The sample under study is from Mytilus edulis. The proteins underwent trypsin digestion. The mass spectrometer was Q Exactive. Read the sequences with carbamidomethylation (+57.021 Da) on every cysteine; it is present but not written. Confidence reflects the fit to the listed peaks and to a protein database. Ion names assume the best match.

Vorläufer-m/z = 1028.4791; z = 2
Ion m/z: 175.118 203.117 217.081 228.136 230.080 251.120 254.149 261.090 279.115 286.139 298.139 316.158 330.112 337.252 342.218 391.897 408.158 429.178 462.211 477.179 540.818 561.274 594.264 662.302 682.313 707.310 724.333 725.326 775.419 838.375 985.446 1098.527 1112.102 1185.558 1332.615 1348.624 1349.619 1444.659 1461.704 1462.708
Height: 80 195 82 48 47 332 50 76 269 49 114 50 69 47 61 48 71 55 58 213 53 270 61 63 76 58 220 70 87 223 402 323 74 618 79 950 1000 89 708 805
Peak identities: 175.118 -> y1 +R; 561.274 -> y5; 724.333 -> y6 +Y; 838.375 -> y7 +N; 985.446 -> y8 +F; 1098.527 -> y9 +L; 1185.558 -> y10 +S; 1348.624 -> y11 +Y; 1461.704 -> y12 +I; 279.115 -> b2 +FM; 408.158 -> b3 +E; 594.264 -> b5 +SV; 707.310 -> y6-NH3; 477.179 -> b4-H2O; 251.120 -> a2; 217.081 -> internal-ES; 261.090 -> internal-ME; 1349.619 -> y11 isotope; 1462.708 -> y12 isotope
ID: FMESVIYSLFNYGSNQR with an M+1 precursor
Conf.: 0.65
Alternatives: anything else [0.35]